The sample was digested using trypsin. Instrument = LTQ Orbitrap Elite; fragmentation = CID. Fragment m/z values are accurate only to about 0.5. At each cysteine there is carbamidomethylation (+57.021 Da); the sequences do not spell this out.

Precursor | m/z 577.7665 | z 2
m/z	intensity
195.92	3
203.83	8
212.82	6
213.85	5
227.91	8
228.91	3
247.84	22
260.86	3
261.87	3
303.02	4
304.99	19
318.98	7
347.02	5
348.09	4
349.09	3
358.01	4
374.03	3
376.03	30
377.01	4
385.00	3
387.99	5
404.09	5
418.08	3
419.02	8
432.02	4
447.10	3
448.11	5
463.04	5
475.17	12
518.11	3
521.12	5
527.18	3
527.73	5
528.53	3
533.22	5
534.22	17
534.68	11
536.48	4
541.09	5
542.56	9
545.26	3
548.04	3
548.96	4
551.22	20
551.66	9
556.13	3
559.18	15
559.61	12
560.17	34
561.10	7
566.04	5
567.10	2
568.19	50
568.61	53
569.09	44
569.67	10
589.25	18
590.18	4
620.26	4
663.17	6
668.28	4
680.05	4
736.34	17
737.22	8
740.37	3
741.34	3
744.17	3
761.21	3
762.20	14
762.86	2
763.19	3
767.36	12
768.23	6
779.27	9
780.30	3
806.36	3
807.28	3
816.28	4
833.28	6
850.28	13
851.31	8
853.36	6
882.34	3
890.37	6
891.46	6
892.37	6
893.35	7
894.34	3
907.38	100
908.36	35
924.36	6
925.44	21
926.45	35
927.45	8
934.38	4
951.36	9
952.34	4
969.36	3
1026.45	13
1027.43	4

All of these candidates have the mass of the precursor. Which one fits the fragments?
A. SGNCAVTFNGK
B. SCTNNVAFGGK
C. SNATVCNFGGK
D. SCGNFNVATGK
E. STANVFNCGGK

Candidate D, SCGNFNVATGK.

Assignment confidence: 99%
What each peak is:
247.84: b2+
304.99: b3+ or y3+
376.03: y4+
377.01: y4+ isotope
419.02: b4+
475.17: y5+
534.22: y10++
548.04: b5-H2O+
566.04: b5+
567.10: b5+ isotope
568.61: prec-H2O++
589.25: y6+
590.18: y6+ isotope
663.17: b6-NH3+
736.34: y7+
737.22: y7+ isotope
761.21: b7-H2O+
762.20: b7-NH3+
779.27: b7+
780.30: b7+ isotope
850.28: b8+ or y8+
890.37: y9-NH3+
907.38: y9+
908.36: y9+ isotope
951.36: b9+
952.34: b9+ isotope